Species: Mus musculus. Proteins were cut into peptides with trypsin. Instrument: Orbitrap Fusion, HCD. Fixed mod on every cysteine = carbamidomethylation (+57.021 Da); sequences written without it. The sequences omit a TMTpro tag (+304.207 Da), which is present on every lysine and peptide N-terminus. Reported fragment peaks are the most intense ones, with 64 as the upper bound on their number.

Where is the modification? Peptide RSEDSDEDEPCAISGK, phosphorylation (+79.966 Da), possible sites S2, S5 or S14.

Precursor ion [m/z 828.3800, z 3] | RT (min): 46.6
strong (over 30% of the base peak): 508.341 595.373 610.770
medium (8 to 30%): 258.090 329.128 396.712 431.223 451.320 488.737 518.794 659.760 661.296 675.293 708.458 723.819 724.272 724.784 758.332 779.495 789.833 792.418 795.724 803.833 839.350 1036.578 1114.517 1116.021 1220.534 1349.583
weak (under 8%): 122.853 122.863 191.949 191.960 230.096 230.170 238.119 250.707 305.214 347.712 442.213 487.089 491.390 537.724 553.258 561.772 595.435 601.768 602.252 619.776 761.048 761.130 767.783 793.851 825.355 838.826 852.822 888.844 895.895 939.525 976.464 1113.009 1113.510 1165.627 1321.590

The answer is S5, corresponding to RSEDS(+79.97)DEDEPCAISGK. Placement on S5 fits b4(2+) at 396.712 and b4 at 792.418; placement on S2 does not. The ion evidence from y3 at 595.373, y4 at 708.458 and y5 at 779.495 matches a modified S5 and not a modification on S14.

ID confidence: near certain, 99%
Matched peaks: 451.320 y1 +K, 508.341 y2 +G, 595.373 y3 +S, 708.458 y4 +I, 779.495 y5 +A, 939.525 y6 +C, 1036.578 y7 +P, 518.794 y7(2+), 1165.627 y8 +E, 792.418 b4, 396.712 b4(2+), 537.724 b6(2+) +S(+79.97)D, 602.252 b7(2+) +E, 659.760 b8(2+) +D, 852.822 b11(2+) +EPC, 431.223 b5-H3PO4(2+), 976.464 b6-H3PO4, 488.737 b6-H3PO4(2+), 553.258 b7-H3PO4(2+), 1220.534 b8-H3PO4, 610.770 b8-H3PO4(2+), 1349.583 b9-H3PO4, 675.293 b9-H3PO4(2+), 723.819 b10-H3PO4(2+), 803.833 b11-H3PO4(2+), 839.350 b12-H3PO4(2+), 895.895 b13-H3PO4(2+), 795.724 precursor-H3PO4(3+), 230.096 internal PC-CO, 258.090 internal PC, 329.128 internal PCA, 442.213 internal PCAI, 305.214 tag ion